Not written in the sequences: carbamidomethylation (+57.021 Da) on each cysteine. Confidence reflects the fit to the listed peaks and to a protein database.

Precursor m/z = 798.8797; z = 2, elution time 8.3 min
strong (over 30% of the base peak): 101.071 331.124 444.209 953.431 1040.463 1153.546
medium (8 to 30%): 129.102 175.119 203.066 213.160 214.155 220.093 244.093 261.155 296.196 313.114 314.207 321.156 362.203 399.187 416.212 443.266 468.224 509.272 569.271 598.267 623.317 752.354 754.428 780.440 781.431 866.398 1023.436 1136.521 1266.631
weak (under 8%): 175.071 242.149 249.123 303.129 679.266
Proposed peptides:
* SDQLLSSNENFTNK (near certain)
Bond coverage: 11 of 13
Neutral mass: 1595.745 Da
Assigned peaks: 331.124 [b(3)] | 1040.463 [y(9)] | 1153.546 [y(10)] | 101.071 [Imm-Q] | 444.209 [b(4)] | 953.431 [y(8)] | 362.203 [y(3)] | 203.066 [b(2)] | 623.317 [y(5)] | 314.207 [LLS internal] | 509.272 [y(4)] | 244.093 [DQ internal] | 416.212 [a(4)] | 261.155 [y(2)] | 1266.631 [y(11)] | 866.398 [y(7)] | 1023.436 [y(9)-NH3] | 296.196 [LLS-H2O internal] | 752.354 [y(6)] | 129.102 [y(1)-H2O] | 313.114 [b(3)-H2O] | 214.155 [QL-CO internal] | 1136.521 [y(10)-NH3] | 175.071 [a(2)] | 249.123 [FT internal] | 242.149 [QL internal] | 303.129 [a(3)]

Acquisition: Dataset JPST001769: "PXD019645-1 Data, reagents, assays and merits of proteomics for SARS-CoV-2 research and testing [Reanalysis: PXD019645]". Digest: trypsin. The instrument was Orbitrap Fusion Lumos.